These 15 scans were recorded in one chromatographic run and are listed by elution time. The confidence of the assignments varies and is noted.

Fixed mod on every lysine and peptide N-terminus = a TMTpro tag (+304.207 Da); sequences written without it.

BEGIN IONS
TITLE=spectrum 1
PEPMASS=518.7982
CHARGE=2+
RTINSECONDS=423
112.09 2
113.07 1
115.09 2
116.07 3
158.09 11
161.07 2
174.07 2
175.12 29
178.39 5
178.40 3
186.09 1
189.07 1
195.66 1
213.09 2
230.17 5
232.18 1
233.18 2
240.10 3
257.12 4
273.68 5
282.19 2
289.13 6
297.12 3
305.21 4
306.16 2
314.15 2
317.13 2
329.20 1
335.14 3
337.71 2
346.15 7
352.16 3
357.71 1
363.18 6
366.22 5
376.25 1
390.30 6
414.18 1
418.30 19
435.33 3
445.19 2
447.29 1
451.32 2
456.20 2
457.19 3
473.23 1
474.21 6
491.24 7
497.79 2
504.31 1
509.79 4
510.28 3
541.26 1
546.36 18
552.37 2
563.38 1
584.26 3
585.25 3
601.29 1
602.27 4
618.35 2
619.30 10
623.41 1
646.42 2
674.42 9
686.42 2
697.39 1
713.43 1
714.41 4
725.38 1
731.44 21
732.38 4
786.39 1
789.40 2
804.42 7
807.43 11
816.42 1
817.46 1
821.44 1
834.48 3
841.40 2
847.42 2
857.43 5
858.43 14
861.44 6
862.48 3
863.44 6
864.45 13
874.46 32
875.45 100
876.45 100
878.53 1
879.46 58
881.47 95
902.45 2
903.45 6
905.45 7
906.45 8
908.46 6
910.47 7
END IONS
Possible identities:
  AQGGLMR (confidence 0.35)
  something unlisted (confidence 0.65)
Peak assignments: 175.12 (y1) | 731.44 (b5) | 158.09 (y1-NH3) | 289.13 (y2-NH3) | 714.41 (b5-NH3) | 305.21 (whole tag) | 509.79 (precursor-H2O^2) | 834.48 (a6) | 862.48 (b6) | 510.28 (precursor-NH3^2) | 112.09 (immonium R-NH3) | 306.16 (y2) | 618.35 (b4) | 713.43 (b5-H2O) | 504.31 (b2) | 376.25 (b1)

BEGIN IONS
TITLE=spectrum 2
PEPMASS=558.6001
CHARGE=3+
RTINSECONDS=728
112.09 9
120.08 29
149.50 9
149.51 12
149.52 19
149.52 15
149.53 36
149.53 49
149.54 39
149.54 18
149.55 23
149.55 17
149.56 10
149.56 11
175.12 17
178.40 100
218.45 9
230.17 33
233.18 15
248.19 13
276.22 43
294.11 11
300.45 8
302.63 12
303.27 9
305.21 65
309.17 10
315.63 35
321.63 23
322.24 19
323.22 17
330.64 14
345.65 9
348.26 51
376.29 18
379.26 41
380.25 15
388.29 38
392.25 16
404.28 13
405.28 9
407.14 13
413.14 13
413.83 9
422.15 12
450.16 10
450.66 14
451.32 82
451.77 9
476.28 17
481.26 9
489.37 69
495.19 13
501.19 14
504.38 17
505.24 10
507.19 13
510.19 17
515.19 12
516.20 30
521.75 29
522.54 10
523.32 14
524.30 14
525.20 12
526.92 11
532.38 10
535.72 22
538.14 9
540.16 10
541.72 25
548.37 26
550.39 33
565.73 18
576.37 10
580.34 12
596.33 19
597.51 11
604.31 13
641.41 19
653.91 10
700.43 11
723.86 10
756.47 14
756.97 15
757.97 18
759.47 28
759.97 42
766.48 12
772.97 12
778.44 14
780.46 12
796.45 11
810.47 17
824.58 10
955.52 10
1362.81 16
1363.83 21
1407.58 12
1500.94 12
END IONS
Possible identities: unassigned

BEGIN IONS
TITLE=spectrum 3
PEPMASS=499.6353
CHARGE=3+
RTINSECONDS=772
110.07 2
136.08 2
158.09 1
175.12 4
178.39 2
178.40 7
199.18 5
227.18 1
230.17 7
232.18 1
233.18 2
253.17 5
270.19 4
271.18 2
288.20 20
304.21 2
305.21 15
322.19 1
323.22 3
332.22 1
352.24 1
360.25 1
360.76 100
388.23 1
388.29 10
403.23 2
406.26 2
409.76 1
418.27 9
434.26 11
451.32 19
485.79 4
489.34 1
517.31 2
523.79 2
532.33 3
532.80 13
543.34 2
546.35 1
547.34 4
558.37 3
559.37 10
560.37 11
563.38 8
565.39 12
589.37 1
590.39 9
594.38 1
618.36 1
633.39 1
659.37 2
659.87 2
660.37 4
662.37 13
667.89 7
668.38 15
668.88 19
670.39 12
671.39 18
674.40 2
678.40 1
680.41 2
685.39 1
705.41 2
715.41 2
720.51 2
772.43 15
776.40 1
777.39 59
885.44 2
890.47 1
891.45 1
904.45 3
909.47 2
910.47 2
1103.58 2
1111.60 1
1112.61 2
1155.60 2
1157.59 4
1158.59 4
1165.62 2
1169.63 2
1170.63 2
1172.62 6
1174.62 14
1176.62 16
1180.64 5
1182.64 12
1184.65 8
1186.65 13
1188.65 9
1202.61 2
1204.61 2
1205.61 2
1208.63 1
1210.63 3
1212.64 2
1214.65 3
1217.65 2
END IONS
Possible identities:
  ELDDIRK (confidence 0.90)
Precursor mass error: -1.0 ppm | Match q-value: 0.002 | Stretches of unproven order: none
Peak assignments: 360.76 (y3^2) | 777.39 (b4) | 451.32 (y1) | 305.21 (whole tag) | 662.37 (b3) | 434.26 (b1) | 418.27 (y4^2) | 590.39 (y2-NH3) | 547.34 (b2) | 532.33 (y6^2) | 406.26 (a1) | 304.21 (y2^2) | 523.79 (b6^2) | 720.51 (y3) | 352.24 (y3-NH3^2) | 409.76 (y4-NH3^2) | 890.47 (b5)

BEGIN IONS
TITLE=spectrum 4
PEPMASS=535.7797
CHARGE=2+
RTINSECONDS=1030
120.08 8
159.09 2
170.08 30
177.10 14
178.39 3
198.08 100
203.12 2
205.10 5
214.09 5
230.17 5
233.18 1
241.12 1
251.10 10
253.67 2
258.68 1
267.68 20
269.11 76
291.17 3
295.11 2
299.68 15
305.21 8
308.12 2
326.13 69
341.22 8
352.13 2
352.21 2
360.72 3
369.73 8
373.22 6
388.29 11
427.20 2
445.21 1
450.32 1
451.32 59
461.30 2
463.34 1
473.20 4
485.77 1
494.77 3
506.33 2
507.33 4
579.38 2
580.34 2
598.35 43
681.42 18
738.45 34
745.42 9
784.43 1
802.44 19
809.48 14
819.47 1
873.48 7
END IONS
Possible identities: unassigned

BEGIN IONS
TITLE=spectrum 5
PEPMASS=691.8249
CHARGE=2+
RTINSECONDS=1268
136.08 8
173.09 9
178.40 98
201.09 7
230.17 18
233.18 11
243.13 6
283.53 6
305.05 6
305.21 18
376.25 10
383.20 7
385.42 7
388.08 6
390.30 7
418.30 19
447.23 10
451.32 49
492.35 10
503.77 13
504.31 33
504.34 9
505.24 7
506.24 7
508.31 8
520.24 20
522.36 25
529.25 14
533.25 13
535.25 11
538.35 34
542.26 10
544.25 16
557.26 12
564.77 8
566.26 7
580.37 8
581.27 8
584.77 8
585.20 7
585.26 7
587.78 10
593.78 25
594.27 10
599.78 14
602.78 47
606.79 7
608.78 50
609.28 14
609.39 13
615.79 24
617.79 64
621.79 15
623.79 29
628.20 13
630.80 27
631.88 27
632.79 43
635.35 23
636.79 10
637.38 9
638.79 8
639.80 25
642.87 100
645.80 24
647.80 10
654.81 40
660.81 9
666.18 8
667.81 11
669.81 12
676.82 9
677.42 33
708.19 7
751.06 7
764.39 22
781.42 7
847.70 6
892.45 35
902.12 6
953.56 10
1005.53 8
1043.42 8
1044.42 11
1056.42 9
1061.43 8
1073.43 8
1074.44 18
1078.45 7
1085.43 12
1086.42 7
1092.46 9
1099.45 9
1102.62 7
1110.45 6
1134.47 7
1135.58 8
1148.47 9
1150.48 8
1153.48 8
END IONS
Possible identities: unknown

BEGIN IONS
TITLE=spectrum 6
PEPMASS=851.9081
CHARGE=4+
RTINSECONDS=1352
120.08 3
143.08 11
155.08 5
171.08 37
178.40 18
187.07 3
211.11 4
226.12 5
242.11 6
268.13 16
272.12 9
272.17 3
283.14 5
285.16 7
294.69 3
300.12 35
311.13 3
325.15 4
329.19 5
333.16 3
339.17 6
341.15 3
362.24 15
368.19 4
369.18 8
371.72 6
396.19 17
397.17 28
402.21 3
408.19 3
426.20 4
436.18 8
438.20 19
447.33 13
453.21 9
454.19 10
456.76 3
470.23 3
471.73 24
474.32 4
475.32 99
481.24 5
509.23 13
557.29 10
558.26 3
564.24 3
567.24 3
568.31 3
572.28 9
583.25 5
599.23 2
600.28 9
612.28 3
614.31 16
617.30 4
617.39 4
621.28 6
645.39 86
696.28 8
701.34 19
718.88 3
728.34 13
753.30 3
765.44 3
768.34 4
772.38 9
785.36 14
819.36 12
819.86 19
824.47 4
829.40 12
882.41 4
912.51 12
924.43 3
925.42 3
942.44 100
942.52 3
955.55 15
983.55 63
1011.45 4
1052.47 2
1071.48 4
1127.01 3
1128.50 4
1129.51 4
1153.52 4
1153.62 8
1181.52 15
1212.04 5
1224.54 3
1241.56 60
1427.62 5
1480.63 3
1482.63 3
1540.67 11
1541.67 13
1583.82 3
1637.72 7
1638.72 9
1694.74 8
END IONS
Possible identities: no confident match

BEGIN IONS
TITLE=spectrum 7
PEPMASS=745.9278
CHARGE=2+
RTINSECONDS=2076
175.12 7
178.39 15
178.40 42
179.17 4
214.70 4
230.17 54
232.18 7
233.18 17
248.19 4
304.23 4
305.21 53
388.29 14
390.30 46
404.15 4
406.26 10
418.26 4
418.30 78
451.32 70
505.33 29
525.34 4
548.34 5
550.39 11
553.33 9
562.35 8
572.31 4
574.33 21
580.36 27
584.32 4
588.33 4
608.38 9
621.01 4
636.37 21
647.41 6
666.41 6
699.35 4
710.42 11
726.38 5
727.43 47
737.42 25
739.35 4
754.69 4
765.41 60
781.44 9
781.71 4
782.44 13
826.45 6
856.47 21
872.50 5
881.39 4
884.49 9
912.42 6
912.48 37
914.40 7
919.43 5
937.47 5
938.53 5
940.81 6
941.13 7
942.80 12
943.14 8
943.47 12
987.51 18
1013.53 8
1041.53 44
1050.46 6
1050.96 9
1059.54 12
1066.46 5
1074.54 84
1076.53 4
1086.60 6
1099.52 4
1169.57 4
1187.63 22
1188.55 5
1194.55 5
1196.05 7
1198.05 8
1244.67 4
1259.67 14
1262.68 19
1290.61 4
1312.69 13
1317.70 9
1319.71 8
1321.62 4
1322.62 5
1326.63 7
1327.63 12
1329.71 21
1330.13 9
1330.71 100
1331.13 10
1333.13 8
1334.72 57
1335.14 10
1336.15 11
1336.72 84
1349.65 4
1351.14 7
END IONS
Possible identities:
  TFLDMQK (confidence 0.70)
  something unlisted (confidence 0.30)
Peak assignments: 451.32 (y1) | 305.21 (whole tag) | 912.48 (b5) | 737.42 (precursor-NH3^2) | 710.42 (y3) | 406.26 (b1) | 781.44 (b4) | 884.49 (a5) | 553.33 (b2) | 562.35 (y2-NH3) | 666.41 (b3) | 938.53 (y5) | 525.34 (a2)

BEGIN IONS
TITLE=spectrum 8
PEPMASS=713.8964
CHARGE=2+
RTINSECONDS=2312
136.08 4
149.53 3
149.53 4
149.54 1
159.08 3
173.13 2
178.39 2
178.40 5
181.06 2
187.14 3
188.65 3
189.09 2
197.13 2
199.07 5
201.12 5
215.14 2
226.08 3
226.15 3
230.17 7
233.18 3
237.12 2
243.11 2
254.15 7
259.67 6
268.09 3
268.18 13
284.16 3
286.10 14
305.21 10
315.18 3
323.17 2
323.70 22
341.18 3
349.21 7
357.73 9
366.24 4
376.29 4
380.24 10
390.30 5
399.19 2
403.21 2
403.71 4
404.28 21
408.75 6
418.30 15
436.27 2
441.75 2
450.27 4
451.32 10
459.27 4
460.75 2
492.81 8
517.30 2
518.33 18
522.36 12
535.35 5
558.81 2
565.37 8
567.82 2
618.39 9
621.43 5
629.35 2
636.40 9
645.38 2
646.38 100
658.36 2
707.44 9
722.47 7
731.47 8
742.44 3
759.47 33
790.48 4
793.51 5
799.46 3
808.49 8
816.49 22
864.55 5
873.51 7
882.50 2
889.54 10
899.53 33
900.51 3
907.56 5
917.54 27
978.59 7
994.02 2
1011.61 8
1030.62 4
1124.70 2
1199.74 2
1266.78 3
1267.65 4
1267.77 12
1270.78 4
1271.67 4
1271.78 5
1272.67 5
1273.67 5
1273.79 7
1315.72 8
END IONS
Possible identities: unknown

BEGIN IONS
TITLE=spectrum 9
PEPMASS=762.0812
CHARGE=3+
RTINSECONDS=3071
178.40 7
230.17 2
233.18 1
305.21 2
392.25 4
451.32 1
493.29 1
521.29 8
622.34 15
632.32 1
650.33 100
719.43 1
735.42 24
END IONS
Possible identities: unidentified

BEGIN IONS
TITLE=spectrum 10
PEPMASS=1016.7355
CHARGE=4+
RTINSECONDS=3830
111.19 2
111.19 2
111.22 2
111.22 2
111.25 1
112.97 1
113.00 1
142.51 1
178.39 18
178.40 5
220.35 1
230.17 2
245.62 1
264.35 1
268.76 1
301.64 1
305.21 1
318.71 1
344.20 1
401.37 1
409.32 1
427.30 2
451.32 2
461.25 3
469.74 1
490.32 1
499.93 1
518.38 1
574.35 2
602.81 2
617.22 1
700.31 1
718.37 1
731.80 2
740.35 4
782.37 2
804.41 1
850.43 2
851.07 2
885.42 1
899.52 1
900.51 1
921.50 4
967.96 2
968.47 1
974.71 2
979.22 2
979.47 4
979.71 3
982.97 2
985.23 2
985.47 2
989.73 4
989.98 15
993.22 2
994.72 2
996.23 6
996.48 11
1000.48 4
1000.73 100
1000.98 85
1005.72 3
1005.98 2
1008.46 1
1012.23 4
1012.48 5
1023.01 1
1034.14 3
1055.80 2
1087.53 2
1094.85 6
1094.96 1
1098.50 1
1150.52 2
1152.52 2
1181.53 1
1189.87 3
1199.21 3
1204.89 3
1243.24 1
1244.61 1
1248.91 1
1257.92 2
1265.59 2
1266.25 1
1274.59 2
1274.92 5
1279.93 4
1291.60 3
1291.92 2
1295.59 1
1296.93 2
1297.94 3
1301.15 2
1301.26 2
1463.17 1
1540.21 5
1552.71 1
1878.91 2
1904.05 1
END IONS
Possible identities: unassigned

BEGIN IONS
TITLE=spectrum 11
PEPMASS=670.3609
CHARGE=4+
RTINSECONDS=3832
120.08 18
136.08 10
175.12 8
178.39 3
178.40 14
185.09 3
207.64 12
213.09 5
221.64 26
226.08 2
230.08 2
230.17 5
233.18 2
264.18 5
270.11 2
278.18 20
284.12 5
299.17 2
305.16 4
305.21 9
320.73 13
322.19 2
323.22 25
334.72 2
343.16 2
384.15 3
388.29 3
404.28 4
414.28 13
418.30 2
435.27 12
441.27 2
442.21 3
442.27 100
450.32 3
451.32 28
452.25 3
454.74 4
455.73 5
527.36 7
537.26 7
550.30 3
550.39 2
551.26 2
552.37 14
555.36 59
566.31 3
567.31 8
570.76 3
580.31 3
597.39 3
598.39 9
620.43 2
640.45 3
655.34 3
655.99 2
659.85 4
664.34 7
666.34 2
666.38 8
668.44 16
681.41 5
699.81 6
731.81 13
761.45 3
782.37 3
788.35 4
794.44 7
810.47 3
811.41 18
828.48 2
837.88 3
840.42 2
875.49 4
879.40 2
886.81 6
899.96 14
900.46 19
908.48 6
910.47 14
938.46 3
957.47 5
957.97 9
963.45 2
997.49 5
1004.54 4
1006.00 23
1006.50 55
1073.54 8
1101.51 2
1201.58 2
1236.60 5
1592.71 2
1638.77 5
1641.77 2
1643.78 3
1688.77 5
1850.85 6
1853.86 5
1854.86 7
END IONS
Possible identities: no peptide assigned

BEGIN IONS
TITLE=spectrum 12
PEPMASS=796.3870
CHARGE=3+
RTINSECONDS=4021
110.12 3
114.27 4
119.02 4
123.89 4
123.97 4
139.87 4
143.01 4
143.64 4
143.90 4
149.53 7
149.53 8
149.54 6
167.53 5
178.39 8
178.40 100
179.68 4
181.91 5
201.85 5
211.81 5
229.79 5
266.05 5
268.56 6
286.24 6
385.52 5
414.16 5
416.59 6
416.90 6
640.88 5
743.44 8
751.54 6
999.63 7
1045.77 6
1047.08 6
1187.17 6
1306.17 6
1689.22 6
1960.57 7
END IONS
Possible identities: no reliable match

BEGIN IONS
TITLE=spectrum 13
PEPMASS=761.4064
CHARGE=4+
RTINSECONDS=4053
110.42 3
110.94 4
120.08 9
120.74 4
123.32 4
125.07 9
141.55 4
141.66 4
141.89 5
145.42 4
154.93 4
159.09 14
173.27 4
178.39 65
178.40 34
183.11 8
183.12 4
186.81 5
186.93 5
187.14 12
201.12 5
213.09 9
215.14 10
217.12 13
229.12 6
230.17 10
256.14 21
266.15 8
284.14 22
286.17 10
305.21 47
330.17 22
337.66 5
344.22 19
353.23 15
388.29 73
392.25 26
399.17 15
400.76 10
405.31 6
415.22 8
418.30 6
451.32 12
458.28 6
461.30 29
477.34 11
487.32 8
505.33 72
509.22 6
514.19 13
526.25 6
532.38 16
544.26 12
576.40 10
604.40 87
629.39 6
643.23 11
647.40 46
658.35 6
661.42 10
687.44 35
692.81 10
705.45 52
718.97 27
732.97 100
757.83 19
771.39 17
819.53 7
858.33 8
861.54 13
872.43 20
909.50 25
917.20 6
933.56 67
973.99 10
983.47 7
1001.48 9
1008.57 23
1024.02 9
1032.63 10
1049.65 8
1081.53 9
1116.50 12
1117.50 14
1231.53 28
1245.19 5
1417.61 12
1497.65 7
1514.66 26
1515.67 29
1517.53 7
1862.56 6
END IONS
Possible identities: unassigned

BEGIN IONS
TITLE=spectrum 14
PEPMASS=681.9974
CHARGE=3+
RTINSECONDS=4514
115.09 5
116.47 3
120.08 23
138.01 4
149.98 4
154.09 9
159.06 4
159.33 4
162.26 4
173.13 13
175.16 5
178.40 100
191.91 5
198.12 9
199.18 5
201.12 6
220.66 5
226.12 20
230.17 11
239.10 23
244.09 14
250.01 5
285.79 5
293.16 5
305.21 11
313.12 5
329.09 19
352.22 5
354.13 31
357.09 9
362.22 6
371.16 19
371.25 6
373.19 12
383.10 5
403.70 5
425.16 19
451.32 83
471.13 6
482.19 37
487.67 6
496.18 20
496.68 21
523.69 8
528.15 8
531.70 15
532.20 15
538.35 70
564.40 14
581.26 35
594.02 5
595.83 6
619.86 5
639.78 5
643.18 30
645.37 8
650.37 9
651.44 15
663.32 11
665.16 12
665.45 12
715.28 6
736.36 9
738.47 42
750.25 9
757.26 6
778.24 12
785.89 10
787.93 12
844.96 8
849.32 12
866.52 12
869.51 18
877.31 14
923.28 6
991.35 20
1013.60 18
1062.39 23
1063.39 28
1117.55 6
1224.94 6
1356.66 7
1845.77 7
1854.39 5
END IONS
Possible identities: not identified

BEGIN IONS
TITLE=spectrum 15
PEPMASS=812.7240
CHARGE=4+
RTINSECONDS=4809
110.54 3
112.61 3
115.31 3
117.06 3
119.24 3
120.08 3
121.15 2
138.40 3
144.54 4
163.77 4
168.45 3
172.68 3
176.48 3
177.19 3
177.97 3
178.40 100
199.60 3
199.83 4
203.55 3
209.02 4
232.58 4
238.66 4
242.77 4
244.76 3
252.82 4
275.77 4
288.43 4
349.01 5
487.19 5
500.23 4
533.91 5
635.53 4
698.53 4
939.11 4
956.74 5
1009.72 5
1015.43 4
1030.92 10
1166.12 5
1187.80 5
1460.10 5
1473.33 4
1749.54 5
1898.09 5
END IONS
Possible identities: none found

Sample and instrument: The material is from Saccharomyces cerevisiae. Sample details: strain: W303; material: cells; genotype: wild type; medium: YEPD (yeast extract, peptone, glucose); method: TMT isobaric labelling. The peptides result from digestion with trypsin. Fragmentation method: HCD.